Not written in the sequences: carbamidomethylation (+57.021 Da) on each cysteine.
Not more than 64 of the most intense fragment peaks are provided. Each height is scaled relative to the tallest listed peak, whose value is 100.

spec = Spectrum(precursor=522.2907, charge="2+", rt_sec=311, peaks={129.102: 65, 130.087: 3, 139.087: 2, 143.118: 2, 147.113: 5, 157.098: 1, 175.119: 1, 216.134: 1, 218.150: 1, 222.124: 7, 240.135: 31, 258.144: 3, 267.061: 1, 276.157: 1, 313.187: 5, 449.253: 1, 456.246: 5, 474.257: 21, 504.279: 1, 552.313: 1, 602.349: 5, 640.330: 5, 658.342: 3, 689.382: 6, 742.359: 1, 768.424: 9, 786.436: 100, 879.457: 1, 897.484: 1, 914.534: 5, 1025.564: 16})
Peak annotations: {"y1": 147.113, "y2": 276.157, "y4": 474.257, "y5": 602.349, "y6": 689.382, "y7": 786.436, "y8": 914.534, "b2": 258.144, "b7": 768.424, "y1-H2O": 129.102, "y1-NH3": 130.087, "y4-H2O": 456.246, "y8-NH3^2+": 449.253, "b2-H2O": 240.135, "b5-H2O": 552.313, "b8-H2O": 879.457, "SK internal": 216.134, "KPS internal": 313.187, "PSKPTE internal": 640.330}
Candidate: EKPSKPTEK (confidence 99%)
Mods: none
Formula: C45H78N12O16
Bond coverage: 7 of 8
Taxon: Homo sapiens
Measured neutral mass: 1042.567 Da
Stretches of unproven order: P6-T7

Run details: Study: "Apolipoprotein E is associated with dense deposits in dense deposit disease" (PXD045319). Species: Homo sapiens. Enzyme used for proteolysis: trypsin.